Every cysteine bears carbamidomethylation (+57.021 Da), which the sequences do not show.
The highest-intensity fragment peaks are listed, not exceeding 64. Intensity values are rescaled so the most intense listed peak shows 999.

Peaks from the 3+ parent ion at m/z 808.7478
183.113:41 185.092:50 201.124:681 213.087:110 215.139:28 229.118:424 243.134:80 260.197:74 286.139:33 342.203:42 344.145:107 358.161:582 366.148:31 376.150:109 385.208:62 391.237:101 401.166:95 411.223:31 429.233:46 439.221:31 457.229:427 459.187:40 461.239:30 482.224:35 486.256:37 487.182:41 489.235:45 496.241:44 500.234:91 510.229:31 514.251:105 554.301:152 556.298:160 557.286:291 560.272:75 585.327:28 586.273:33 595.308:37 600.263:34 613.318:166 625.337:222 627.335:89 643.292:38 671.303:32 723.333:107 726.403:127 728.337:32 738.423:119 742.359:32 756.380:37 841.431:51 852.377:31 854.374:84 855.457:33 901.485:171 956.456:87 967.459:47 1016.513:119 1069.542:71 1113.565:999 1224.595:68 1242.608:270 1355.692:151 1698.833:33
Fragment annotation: 1113.565 = y9 | 201.124 = a2 | 358.161 = b3 | 457.229 = b4 | 229.118 = b2 | 557.286 = y9^2+ | 1242.608 = y10 | 625.337 = y5 | 901.485 = y7 | 613.318 = b6 | 556.298 = b5 | 554.301 = y4 | 1355.692 = y11 | 726.403 = b7 | 1016.513 = y8 | 738.423 = y6 | 213.087 = internal-PD | 376.150 = internal-PDY | 344.145 = internal-IN(deam)D | 723.333 = internal-PDYLAY | 391.237 = y3 | 401.166 = internal-GIN(deam)D | 956.456 = b9 | 243.134 = internal-IE | 560.272 = internal-PDYLA | 260.197 = y2 | 1069.542 = b10 | 1224.595 = y10-H2O | 385.208 = internal-EVVG | 841.431 = b8 | 185.092 = internal-PD-CO | 429.233 = a4 | 489.235 = internal-PDYL | 342.203 = internal-IEV | 595.308 = b6-H2O | 1698.833 = y14 | 286.139 = internal-GIN(deam) | 366.148 = internal-AYM | 439.221 = b4-H2O | 585.327 = a6 | 215.139 = internal-IE-CO
Best match: DIEVVGIN(deam)DLLEPDYLAYMLK
ID confidence: confident
Modified residues: deamidation on N8 | Molecular formula: C111H174N22O36S | Theoretical neutral mass: 2423.2182 Da | Mass error: +1.4 ppm | Bonds covered: 18 of 20 | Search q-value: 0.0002 | Protein match: Glyceraldehyde-3-phosphate dehydrogenase (gapA, Q0K700) | Organism: Cupriavidus necator | Observed mass: 2423.222 Da | Stretches of unproven order: D1-I2, L20-K21

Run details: This sample is of Cupriavidus necator H16 origin. Sample conditions: strain: H16 (DSM 428); genome: GCA_000009285.2; material: whole cells; setting: chemostat steady state; medium: minimal medium, ammonium limitation (fructose carbon source); dilution rate: 0.25 per hour. Proteolytic enzyme: trypsin. Fragment spectra were generated by HCD and measured on Q Exactive HF.